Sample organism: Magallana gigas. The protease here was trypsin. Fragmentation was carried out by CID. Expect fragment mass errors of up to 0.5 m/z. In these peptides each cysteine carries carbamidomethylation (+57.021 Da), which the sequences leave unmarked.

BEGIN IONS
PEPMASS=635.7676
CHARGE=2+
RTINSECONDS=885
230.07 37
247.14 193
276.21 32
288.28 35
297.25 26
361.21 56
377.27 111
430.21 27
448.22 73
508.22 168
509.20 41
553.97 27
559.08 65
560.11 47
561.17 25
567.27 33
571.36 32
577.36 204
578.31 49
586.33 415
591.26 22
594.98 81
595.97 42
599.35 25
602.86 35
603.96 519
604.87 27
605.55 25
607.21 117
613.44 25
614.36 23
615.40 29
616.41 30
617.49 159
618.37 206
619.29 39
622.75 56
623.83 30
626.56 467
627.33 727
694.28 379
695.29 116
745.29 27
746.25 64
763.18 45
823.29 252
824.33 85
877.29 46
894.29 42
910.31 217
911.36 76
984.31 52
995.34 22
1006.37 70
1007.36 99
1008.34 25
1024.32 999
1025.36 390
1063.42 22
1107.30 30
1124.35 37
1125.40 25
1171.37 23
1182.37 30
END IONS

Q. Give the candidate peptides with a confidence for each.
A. VM(ox)NSEGEMTEK
Probability correct: 99%

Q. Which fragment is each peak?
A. 247.14 b2; 276.21 y2; 361.21 b3; 377.27 y3; 430.21 b4-H2O; 448.22 b4; 508.22 y4; 509.20 y4 isotope; 559.08 b5-H2O; 577.36 b5 or y10-H2O++; 586.33 y10++; 626.56 precursor-H2O++; 694.28 y6; 695.29 y6 isotope; 745.29 b7-H2O; 746.25 b7-NH3; 763.18 b7; 823.29 y7; 824.33 y7 isotope; 877.29 b8-NH3; 894.29 b8; 910.31 y8; 911.36 y8 isotope; 995.34 b9; 1006.37 y9-H2O; 1007.36 y9-NH3; 1008.34 y9-NH3 isotope; 1024.32 y9; 1025.36 y9 isotope; 1107.30 b10-NH3; 1124.35 b10; 1125.40 b10 isotope; 1171.37 y10

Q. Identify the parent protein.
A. 2-oxoisovalerate dehydrogenase subunit alpha (A0A8W8HNG8), residues 68 to 78 (not unique: other genes encoding it, 2).

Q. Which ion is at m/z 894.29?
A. Peak at m/z 894.29, assigned b8: the first 8 residues (VMNSEGEM), charge 1+.

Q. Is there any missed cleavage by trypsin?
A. Zero.